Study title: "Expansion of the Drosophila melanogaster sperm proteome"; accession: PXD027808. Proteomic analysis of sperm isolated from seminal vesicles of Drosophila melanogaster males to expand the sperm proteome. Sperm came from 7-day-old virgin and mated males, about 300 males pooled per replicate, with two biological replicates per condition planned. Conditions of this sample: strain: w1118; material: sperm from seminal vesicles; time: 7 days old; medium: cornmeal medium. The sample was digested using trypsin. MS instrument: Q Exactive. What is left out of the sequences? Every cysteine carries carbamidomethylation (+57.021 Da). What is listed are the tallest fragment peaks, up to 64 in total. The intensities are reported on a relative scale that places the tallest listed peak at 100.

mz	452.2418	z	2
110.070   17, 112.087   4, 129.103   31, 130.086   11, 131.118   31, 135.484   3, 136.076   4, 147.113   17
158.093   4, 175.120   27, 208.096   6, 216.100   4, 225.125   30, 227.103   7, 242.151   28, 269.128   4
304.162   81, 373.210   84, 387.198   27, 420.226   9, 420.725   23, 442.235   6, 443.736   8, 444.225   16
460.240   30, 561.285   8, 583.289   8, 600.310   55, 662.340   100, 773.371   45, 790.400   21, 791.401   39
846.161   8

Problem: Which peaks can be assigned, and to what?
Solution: 147.113 is y1 +K, 373.210 is y3 +PE, 460.240 is y4 +S, 561.285 is y5 +T, 662.340 is y6 +T, 790.400 is y7 +Q, 242.151 is b2 +IQ, 129.103 is y1-H2O, 130.086 is y1-NH3, 442.235 is y4-H2O, 773.371 is y7-NH3, 225.125 is b2-NH3, 443.736 is prec-NH3++, 227.103 is internal PE

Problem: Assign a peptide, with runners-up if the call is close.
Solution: IQTTSPEK (0.99)

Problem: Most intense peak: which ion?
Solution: What appears at m/z 662.340 is y6, namely the last 6 residues (TTSPEK), charge 1+.